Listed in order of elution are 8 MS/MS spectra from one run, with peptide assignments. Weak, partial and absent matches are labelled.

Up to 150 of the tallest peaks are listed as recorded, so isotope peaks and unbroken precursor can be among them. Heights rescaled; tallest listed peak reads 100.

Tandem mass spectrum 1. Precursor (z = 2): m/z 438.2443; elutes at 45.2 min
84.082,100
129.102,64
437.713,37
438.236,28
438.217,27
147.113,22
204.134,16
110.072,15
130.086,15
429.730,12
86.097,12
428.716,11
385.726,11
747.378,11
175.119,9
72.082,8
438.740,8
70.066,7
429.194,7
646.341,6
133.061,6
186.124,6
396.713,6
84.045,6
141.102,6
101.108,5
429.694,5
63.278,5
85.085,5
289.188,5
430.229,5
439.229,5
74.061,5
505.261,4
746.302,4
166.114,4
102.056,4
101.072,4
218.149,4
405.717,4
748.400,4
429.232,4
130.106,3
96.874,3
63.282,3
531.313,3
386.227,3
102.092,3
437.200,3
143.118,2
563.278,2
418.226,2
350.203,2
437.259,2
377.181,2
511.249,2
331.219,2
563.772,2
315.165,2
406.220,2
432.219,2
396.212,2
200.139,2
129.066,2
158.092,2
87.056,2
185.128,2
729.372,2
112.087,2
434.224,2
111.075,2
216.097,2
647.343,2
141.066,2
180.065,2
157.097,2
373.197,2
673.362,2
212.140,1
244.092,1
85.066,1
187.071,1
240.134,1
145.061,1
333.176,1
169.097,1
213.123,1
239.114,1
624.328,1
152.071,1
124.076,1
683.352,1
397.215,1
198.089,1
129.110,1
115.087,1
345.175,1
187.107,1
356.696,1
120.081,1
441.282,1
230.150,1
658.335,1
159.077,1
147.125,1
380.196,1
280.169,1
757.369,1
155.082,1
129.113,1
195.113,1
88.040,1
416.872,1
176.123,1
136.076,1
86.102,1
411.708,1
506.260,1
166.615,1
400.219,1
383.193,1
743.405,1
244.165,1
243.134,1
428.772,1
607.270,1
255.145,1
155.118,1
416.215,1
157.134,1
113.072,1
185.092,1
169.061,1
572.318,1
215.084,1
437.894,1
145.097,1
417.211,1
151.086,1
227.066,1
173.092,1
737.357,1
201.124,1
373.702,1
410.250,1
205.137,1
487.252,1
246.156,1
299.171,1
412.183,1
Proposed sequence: KTDIEAAK
Reliability: 99%
Marked peaks:
* 74.061 = immonium T
* 84.045 = immonium E-18
* 84.082 = immonium K-17
* 85.085 = immonium K-17+i
* 86.097 = immonium L/I
* 88.040 = immonium D
* 101.108 = a1
* 102.056 = immonium E
* 129.102 = y1-18
* 130.086 = y1-17
* 147.113 = y1
* 200.139 = y2-18
* 201.124 = y2-17
* 212.140 = b2-18
* 213.123 = b2-17
* 218.149 = y2
* 230.150 = b2
* 289.188 = y3
* 315.165 = y6-17(2+)
* 345.175 = b3
* 400.219 = y4-18
* 418.226 = y4
* 429.194 = DIEA internal
* 429.232 = prec-18(2+)
* 429.730 = prec-17(2+)
* 430.229 = prec-17(2+)+i
* 531.313 = y5
* 646.341 = y6
* 647.343 = y6+i
* 658.335 = b6
* 729.372 = b7
* 747.378 = y7

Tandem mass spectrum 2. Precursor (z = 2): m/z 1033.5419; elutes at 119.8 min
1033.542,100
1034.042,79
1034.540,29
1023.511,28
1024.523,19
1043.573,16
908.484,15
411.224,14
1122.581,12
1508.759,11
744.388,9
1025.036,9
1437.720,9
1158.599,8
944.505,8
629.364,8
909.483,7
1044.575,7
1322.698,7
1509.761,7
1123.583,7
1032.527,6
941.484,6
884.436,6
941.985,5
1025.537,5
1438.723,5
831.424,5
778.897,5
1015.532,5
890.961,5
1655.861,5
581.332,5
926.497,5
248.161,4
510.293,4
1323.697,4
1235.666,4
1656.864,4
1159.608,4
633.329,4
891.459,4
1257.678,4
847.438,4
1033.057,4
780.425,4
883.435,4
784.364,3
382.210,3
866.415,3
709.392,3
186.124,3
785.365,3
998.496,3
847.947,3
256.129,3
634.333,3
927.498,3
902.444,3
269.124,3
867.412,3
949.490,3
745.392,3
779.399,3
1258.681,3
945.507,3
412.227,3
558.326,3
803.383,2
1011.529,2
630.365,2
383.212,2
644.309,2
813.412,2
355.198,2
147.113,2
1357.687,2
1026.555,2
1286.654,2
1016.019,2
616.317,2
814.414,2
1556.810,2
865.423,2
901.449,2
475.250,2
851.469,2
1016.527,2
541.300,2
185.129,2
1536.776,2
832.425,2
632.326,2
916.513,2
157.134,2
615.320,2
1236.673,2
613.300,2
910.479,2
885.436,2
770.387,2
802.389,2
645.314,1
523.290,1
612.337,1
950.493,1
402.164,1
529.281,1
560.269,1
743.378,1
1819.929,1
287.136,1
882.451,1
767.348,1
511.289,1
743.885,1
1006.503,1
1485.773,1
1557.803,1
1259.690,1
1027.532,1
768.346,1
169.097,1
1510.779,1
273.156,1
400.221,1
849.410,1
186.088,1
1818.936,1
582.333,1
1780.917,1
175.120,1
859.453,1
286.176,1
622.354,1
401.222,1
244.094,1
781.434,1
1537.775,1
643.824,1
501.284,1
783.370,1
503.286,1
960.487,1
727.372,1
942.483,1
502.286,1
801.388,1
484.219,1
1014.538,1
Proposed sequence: ALTSK[Carboxymethyl]ADSLVNGAAQAVYTK
Reliability: 75%
Competing matches: anything else (25%)
Marked peaks:
* 147.113 = y1
* 157.134 = a2
* 185.129 = b2
* 248.161 = y2
* 286.176 = b3
* 355.198 = b4-18
* 411.224 = y3
* 412.227 = y3+i
* 510.293 = y4
* 541.300 = b5-18
* 581.332 = y5
* 582.333 = y5+i
* 612.337 = b6-18
* 643.824 = b13(2+)
* 709.392 = y6
* 727.372 = b7-18
* 743.378 = b15(2+)
* 743.885 = b15(2+)+i
* 770.387 = b16-17(2+)
* 778.897 = b16(2+)
* 779.399 = b16(2+)+i
* 780.425 = y7
* 781.434 = y7+i
* 847.438 = y16(2+)
* 847.947 = y16(2+)+i
* 851.469 = y8
* 882.451 = y17-17(2+)
* 890.961 = y17(2+)
* 891.459 = y17(2+)+i
* 901.449 = b18-17(2+)
* 908.484 = y9
* 909.483 = y9+i
* 910.479 = y9+2i
* 941.484 = y18(2+)
* 941.985 = y18(2+)+i
* 942.483 = y18(2+)+2i
* 960.487 = b19(2+)
* 1026.555 = b10-18
* 1027.532 = b10-17
* 1033.542 = prec(2+)
* 1034.042 = prec(2+)+i
* 1034.540 = prec(2+)+2i
* 1158.599 = b11
* 1159.608 = b11+i
* 1286.654 = b13
* 1357.687 = b14
* 1485.773 = b15
* 1556.810 = b16
* 1557.803 = b16+i
* 1655.861 = b17
* 1656.864 = b17+i
* 1780.917 = y17
* 1818.936 = b18
* 1819.929 = b18+i

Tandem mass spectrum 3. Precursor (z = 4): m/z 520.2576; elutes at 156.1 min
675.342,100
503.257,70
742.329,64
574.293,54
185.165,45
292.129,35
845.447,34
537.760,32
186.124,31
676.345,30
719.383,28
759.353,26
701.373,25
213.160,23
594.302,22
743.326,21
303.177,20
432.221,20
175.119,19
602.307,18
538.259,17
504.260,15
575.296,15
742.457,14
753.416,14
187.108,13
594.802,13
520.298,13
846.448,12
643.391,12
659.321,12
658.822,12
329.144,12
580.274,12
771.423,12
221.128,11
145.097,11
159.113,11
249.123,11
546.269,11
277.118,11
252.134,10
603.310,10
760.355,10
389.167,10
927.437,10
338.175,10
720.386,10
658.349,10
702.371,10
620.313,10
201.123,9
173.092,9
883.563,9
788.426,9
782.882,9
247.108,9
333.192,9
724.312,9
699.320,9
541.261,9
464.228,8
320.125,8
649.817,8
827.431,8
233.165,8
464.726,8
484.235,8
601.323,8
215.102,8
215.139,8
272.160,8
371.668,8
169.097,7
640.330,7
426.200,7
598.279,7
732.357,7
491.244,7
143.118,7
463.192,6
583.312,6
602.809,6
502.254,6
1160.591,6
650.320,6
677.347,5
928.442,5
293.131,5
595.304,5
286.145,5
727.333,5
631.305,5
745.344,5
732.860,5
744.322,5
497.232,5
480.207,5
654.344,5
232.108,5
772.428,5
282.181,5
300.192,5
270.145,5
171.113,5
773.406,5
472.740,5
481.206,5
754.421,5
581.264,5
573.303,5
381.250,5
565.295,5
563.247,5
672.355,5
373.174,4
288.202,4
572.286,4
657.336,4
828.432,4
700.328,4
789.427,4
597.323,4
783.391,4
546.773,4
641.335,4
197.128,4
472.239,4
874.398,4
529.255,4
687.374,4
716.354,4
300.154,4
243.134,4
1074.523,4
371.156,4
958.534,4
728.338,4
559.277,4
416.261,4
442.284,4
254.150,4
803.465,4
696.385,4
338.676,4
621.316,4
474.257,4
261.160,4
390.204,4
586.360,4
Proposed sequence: VDNPATFELFGKQGHFDR
Reliability: 75%
Competing matches: anything else (25%)
Marked peaks:
* 175.119 = y1
* 187.108 = a2
* 215.102 = b2
* 252.134 = PAT-18 internal
* 270.145 = PAT internal
* 329.144 = b3
* 333.192 = FGK internal
* 371.668 = y6-17(2+)
* 390.204 = FEL internal
* 426.200 = b4
* 464.228 = y8-17(2+)
* 464.726 = y8-17(2+)+i
* 472.740 = y8(2+)
* 480.207 = b5-17
* 497.232 = b5
* 537.760 = y9-17(2+)
* 538.259 = y9-17(2+)+i
* 546.269 = y9(2+)
* 546.773 = y9(2+)+i
* 580.274 = b6-18
* 581.264 = b6-17
* 594.302 = y10-17(2+)
* 594.802 = y10-17(2+)+i
* 595.304 = y10-17(2+)+2i
* 598.279 = b6
* 631.305 = y5
* 658.822 = y11-17(2+)
* 659.321 = y11-17(2+)+i
* 727.333 = b7-18
* 728.338 = b7-18+i
* 732.357 = y12-17(2+)
* 732.860 = y12-17(2+)+i
* 742.329 = y6-17
* 743.326 = y6-17+i
* 745.344 = b7
* 759.353 = y6
* 760.355 = y6+i
* 782.882 = y13-17(2+)
* 783.391 = y13-17(2+)+i
* 874.398 = b8
* 927.437 = y8-17
* 928.442 = y8-17+i
* 1074.523 = y9-17

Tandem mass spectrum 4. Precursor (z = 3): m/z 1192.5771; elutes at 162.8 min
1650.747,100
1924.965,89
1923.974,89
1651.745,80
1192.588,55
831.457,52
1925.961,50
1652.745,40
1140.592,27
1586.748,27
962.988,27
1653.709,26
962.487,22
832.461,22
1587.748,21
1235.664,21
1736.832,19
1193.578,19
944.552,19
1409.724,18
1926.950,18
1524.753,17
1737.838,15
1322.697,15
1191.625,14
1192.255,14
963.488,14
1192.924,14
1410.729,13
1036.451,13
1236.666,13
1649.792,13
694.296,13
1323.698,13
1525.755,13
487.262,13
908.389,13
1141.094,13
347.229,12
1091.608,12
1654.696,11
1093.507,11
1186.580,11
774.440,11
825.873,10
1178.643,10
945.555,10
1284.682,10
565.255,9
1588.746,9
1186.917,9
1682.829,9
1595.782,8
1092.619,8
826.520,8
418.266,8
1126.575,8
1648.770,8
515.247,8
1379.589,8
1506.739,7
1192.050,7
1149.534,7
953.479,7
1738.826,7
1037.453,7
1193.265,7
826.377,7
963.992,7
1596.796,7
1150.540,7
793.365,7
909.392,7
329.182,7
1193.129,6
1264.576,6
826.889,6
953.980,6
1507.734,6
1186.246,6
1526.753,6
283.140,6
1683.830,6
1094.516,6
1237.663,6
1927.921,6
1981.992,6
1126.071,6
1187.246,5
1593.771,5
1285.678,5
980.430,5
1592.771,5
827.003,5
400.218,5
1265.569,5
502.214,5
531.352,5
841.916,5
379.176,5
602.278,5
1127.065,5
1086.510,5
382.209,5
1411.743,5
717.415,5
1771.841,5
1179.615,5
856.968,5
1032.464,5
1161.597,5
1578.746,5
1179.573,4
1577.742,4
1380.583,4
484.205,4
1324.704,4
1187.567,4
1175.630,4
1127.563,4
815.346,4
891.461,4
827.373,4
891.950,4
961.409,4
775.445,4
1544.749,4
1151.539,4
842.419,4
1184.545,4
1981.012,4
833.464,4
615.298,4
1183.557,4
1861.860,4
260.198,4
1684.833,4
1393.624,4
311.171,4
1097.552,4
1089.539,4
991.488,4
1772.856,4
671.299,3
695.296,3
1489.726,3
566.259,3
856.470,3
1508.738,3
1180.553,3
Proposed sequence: QVTAFNQGKDPVKADLPDGATQLFAGC[Carbamidomethyl]AADPQSR with an M+2 precursor
Reliability: 25%
Competing matches: QVTAFN[Deamidated]QGKDPVKADLPDGATQLFAGC[Carbamidomethyl]AADPQSR with an M+1 precursor (25%); QVTAFNQGKDPVKADLPDGATQ[Deamidated]LFAGC[Carbamidomethyl]AADPQSR with an M+1 precursor (10%); QVTAFNQ[Deamidated]GKDPVKADLPDGATQLFAGC[Carbamidomethyl]AADPQSR with an M+1 precursor (5%); anything else (35%)
Either deamidation, or the instrument picked a heavier isotope.
Marked peaks for the leading candidate:
* 311.171 = b3-18
* 329.182 = b3
* 382.209 = b4-18
* 400.218 = b4
* 487.262 = y4
* 602.278 = y5
* 856.968 = b16(2+)
* 961.409 = y9
* 991.488 = b19(2+)
* 1032.464 = y10
* 1089.539 = b10
* 1186.246 = prec-17(3+)
* 1186.580 = prec-17(3+)+i
* 1186.917 = prec-17(3+)+2i
* 1187.246 = prec-17(3+)+3i
* 1592.771 = y15
* 1593.771 = y15+i
* 1649.792 = y16
* 1861.860 = y18
* 1981.992 = b19

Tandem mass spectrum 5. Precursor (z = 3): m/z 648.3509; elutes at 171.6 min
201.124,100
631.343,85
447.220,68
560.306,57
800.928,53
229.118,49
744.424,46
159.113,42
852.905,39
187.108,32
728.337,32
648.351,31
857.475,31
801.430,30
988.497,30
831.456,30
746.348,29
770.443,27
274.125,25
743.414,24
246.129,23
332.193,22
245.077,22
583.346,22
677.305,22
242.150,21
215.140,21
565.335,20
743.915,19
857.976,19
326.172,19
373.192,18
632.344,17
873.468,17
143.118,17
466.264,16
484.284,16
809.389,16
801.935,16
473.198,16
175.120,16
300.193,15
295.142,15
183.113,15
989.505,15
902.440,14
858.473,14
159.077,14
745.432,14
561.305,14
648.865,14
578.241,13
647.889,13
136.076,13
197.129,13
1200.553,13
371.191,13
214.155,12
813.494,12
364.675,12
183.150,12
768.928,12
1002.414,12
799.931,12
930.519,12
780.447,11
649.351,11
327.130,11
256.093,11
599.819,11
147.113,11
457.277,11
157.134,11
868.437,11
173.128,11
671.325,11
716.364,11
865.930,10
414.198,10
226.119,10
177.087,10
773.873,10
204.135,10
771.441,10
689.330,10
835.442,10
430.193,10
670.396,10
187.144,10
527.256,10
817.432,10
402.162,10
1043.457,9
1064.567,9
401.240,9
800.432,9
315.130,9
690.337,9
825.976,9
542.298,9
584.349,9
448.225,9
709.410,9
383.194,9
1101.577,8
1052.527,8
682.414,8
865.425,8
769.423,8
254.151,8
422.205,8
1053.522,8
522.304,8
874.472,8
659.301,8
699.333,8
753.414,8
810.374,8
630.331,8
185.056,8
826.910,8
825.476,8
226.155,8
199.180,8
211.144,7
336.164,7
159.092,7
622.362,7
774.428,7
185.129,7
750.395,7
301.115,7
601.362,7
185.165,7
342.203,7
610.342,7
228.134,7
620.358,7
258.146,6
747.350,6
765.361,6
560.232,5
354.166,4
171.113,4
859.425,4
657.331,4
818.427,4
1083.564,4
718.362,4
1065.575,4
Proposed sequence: DLLDGGQSLLLM[Oxidation]GRPGVGK with an M+1 precursor
Reliability: 99%
Marked peaks:
* 147.113 = y1
* 187.108 = y2-17
* 201.124 = a2
* 204.135 = y2
* 229.118 = b2
* 254.151 = PGV internal
* 342.203 = b3
* 457.277 = y5
* 522.304 = y10(2+)
* 622.362 = y12(2+)
* 670.396 = y7
* 699.333 = b7
* 743.414 = y15(2+)
* 743.915 = y15(2+)+i
* 768.928 = y16-64(2+)
* 769.423 = y16-64(2+)+i
* 800.928 = y16(2+)
* 801.430 = y16(2+)+i
* 801.935 = y16(2+)+2i
* 817.432 = y8
* 825.476 = y17-64(2+)
* 825.976 = y17-64(2+)+i
* 857.475 = y17(2+)
* 857.976 = y17(2+)+i
* 858.473 = y17(2+)+2i
* 930.519 = y9

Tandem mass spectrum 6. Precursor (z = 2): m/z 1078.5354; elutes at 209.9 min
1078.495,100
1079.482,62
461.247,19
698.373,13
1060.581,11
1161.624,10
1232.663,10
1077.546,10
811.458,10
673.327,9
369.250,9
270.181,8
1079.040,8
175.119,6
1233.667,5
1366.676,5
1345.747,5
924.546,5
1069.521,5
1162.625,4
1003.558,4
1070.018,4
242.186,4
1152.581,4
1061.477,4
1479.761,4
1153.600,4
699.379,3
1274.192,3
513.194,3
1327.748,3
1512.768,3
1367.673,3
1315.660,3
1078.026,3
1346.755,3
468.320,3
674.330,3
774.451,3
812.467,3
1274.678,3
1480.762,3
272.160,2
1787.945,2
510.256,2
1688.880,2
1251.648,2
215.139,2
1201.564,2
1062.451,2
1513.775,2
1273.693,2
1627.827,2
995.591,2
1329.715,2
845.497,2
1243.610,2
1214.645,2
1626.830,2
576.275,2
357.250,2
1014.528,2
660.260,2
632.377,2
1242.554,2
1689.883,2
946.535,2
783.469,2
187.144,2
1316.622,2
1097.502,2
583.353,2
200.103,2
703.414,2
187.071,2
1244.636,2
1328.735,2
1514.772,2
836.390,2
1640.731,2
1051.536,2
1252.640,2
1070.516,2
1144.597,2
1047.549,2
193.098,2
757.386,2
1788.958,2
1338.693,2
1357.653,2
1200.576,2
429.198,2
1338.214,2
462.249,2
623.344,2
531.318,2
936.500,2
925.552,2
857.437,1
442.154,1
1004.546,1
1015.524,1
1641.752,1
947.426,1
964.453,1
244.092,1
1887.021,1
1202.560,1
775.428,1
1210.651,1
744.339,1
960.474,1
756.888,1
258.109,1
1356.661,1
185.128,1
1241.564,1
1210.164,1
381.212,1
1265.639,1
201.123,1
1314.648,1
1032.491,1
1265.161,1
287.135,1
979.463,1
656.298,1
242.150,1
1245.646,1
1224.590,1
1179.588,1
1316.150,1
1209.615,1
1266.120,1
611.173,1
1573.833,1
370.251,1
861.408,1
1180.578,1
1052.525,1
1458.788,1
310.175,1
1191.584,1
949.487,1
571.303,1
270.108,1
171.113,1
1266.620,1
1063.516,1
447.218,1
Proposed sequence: QASN[Deamidated]GAFLDVTDAEIIEAYK
Reliability: 90%
Marked peaks:
* 200.103 = b2
* 270.108 = b3-17
* 287.135 = b3
* 310.175 = y2
* 381.212 = y3
* 442.154 = b5-17
* 510.256 = y4
* 513.194 = b6-17
* 623.344 = y5
* 660.260 = b7-17
* 936.500 = y8
* 1051.536 = y9
* 1069.521 = prec-18(2+)
* 1070.018 = prec-18(2+)+i
* 1070.516 = prec-18(2+)+2i
* 1152.581 = y10
* 1251.648 = y11
* 1366.676 = y12
* 1367.673 = y12+i
* 1479.761 = y13
* 1480.762 = y13+i
* 1626.830 = y14
* 1627.827 = y14+i

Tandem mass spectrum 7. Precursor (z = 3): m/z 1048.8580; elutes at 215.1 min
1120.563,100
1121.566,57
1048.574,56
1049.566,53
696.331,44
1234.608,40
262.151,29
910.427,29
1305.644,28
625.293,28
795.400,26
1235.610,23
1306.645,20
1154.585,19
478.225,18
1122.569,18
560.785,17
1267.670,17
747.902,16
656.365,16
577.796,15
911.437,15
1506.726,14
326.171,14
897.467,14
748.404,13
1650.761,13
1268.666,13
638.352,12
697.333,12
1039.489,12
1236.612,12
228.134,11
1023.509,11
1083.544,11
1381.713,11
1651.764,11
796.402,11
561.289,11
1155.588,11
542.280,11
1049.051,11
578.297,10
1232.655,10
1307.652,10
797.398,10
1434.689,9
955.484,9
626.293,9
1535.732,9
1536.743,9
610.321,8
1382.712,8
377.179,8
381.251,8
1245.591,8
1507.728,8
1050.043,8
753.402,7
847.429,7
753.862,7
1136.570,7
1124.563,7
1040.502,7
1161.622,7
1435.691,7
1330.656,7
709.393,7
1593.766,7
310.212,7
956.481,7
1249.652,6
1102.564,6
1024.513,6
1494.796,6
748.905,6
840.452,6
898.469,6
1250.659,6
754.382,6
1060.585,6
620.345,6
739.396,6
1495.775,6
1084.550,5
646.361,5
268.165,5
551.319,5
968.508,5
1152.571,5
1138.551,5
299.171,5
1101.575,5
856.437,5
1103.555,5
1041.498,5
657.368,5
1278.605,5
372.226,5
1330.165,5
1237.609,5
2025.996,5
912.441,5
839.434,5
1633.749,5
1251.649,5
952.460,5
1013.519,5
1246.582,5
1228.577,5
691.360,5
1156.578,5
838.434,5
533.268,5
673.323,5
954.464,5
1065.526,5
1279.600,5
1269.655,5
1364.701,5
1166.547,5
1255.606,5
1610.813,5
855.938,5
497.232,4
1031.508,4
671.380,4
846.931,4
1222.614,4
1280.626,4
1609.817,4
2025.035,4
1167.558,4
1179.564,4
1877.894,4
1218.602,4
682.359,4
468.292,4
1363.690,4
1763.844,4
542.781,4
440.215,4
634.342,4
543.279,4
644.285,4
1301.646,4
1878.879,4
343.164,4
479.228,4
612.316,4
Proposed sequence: LPVASTSPW[Oxidation]QALNLDTEANPLDVAFTDSR
Reliability: 70%
Competing matches: anything else (30%)
Marked peaks:
* 228.134 = LN internal
* 262.151 = y2
* 268.165 = PVA internal
* 299.171 = ALN internal
* 310.212 = b3
* 326.171 = PLD internal
* 343.164 = NLD internal
* 377.179 = y3
* 381.251 = b4
* 440.215 = NPLD internal
* 478.225 = y4
* 479.228 = y4+i
* 543.279 = PVASTS internal
* 551.319 = b6-18
* 560.785 = y10(2+)
* 561.289 = y10(2+)+i
* 612.316 = PW[Oxidation]QAL internal
* 625.293 = y5
* 626.293 = y5+i
* 638.352 = b7-18
* 656.365 = b7
* 657.368 = b7+i
* 696.331 = y6
* 697.333 = y6+i
* 795.400 = y7
* 796.402 = y7+i
* 910.427 = y8
* 911.437 = y8+i
* 912.441 = y8+2i
* 955.484 = b9
* 956.481 = b9+i
* 1023.509 = y9
* 1024.513 = y9+i
* 1031.508 = y19(2+)
* 1083.544 = b10
* 1084.550 = b10+i
* 1120.563 = y10
* 1121.566 = y10+i
* 1122.569 = y10+2i
* 1136.570 = b11-18
* 1154.585 = b11
* 1155.588 = b11+i
* 1234.608 = y11
* 1235.610 = y11+i
* 1236.612 = y11+2i
* 1237.609 = y11+3i
* 1249.652 = b12-18
* 1250.659 = b12-18+i
* 1267.670 = b12
* 1268.666 = b12+i
* 1305.644 = y12
* 1306.645 = y12+i
* 1307.652 = y12+2i
* 1363.690 = b13-18
* 1364.701 = b13-18+i
* 1381.713 = b13
* 1382.712 = b13+i
* 1434.689 = y13
* 1435.691 = y13+i
* 1494.796 = b14
* 1535.732 = y14
* 1536.743 = y14+i
* 1609.817 = b15
* 1610.813 = b15+i
* 1650.761 = y15
* 1651.764 = y15+i
* 1763.844 = y16
* 1877.894 = y17

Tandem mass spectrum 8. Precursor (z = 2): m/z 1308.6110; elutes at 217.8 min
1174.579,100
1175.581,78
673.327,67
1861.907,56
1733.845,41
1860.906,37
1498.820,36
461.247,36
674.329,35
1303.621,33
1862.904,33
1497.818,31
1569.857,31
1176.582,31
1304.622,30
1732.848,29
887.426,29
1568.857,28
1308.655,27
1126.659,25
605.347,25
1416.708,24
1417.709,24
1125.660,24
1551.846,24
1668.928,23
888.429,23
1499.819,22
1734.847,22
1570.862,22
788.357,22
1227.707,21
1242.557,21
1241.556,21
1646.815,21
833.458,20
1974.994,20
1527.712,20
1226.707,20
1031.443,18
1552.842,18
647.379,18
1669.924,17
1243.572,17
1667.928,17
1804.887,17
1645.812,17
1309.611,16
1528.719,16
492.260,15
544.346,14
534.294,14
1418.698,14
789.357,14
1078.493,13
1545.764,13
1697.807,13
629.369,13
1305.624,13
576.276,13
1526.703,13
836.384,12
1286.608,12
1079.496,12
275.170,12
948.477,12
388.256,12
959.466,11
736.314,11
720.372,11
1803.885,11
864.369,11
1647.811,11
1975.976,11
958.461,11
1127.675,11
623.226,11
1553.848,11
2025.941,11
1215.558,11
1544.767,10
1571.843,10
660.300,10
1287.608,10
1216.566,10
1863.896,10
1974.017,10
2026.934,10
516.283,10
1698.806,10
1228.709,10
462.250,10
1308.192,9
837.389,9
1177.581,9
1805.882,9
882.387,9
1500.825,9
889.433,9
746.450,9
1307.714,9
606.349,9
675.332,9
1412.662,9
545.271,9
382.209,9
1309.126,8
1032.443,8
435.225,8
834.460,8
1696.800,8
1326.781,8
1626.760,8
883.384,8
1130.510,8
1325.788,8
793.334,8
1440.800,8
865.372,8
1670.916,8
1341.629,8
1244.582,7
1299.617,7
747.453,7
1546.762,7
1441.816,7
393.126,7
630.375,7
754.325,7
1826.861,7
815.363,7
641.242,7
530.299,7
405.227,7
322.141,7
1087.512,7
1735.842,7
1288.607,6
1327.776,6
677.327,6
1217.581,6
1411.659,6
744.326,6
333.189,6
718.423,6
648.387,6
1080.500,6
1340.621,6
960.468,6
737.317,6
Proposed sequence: TMC[Carbamidomethyl]TFLGASTQLEPEDLDLSMVR with an M+2 precursor
Reliability: 85%
Competing matches: anything else (15%)
Marked peaks:
* 393.126 = b3
* 405.227 = y3
* 492.260 = y4
* 605.347 = y5
* 606.349 = y5+i
* 641.242 = b5
* 720.372 = y6
* 736.314 = b6-18
* 737.317 = b6-18+i
* 754.325 = b6
* 793.334 = b7-18
* 833.458 = y7
* 834.460 = y7+i
* 864.369 = b8-18
* 865.372 = b8-18+i
* 882.387 = b8
* 883.384 = b8+i
* 948.477 = y8
* 1174.579 = y10
* 1175.581 = y10+i
* 1176.582 = y10+2i
* 1177.581 = y10+3i
* 1303.621 = y11
* 1304.622 = y11+i
* 1305.624 = y11+2i
* 1416.708 = y12
* 1417.709 = y12+i
* 1544.767 = y13
* 1545.764 = y13+i
* 1546.762 = y13+2i
* 1645.812 = y14
* 1646.815 = y14+i
* 1647.811 = y14+2i
* 1732.848 = y15
* 1733.845 = y15+i
* 1734.847 = y15+2i
* 1735.842 = y15+3i
* 1803.885 = y16
* 1804.887 = y16+i
* 1805.882 = y16+2i
* 1860.906 = y17
* 1861.907 = y17+i
* 1862.904 = y17+2i
* 1863.896 = y17+3i

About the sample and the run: Sample details: organism: Synechococcus; treatment: cyanophage infection. Protease: trypsin. Instrument = Q Exactive; fragmentation = HCD.